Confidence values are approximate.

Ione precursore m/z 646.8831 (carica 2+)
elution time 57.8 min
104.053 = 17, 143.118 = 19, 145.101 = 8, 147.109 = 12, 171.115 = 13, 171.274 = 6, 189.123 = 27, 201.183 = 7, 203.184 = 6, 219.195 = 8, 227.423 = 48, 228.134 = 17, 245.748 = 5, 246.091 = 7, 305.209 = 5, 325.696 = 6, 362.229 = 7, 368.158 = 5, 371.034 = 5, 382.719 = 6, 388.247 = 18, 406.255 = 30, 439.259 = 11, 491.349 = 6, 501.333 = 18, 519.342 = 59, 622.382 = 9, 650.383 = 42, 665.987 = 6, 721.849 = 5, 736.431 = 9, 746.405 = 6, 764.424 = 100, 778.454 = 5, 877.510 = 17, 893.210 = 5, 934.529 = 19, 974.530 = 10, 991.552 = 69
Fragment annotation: y2+ 189.123, b1+ 406.255, b2+ 519.342, b3+ 650.383, b4+ 764.424, b5+ 877.510, b6+ 934.529, b7+ 991.552, b2-H2O+ 501.333, b7-NH3+ 974.530, a2+ 491.349, a3+ 622.382, a4+ 736.431, int NL 228.134, int MN 246.091, imm M 104.053, tag ion 305.209
Candidate sequences:
- (+304.21)-TLMNLGGLAV (0.99)
Modified residues: an iTRAQ 8-plex tag on the N-terminus | Calculated mass: 1291.7477 Da | Share of listed intensity explained: 68% | Cleavages seen: 8 of 9 | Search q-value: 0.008 | Termini: one end was not made by the enzyme | Residues whose order the peaks leave open: A9-V10

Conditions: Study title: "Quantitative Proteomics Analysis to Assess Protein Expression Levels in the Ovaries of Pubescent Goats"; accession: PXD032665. The sample under study is from Capra hircus. Sample conditions: strain: Anhui white goat; material: ovary; itraq mix: prepubertal and pubertal ovaries. The proteins were cleaved with trypsin. Mass spectrometer: Q Exactive HF.